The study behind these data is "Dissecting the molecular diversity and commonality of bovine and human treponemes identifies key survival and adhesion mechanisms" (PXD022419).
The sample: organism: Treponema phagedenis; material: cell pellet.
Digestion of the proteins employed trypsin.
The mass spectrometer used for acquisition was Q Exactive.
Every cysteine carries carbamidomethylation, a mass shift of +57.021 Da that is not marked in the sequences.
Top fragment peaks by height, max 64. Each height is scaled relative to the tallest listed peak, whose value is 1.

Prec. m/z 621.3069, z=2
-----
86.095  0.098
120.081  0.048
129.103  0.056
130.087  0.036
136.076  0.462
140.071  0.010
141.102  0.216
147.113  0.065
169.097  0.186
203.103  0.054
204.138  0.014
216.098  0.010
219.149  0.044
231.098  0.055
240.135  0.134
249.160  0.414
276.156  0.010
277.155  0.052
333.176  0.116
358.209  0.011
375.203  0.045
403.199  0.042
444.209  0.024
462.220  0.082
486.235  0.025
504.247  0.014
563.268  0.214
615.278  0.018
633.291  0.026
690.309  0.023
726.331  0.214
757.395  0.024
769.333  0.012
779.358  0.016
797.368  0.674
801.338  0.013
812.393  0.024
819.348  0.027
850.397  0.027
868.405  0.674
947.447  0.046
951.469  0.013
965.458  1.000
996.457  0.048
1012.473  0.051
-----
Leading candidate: YLPAAYTEGEK
Confidence: very high
Modifications: none | Molecular formula: C57H84N12O19 | Theoretical neutral mass: 1240.5976 Da | Precursor error: +1.4 ppm | Share of listed intensity explained: 92% | Backbone bonds with an ion: 9 of 10 | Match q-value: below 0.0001 | Protein match: Aldehyde-alcohol dehydrogenase (adhE, A0A0B7H3C5) | Residues: 682-692 | Observed mass: 1240.599 Da | Order taken from the database: Y1-L2
Assigned peaks: y9 at 965.46, y7 at 797.37, y8 at 868.41, imm(Y) at 136.08, a2 at 249.16, int PA-CO at 141.10, y6 at 726.33, y5 at 563.27, int PA at 169.10, int PAA at 240.14, y3 at 333.18, imm(L/I) at 86.10, y4 at 462.22, y1 at 147.11, y1-H2O at 129.10, int TE at 231.10, int TE-CO at 203.10, b2 at 277.16, y9-H2O at 947.45, int PAAY at 403.20, y1-NH3 at 130.09, y8-H2O at 850.40, int PAAYTE at 633.29, y4-H2O at 444.21, y7-H2O at 779.36, int PAAYT at 504.25, y2 at 276.16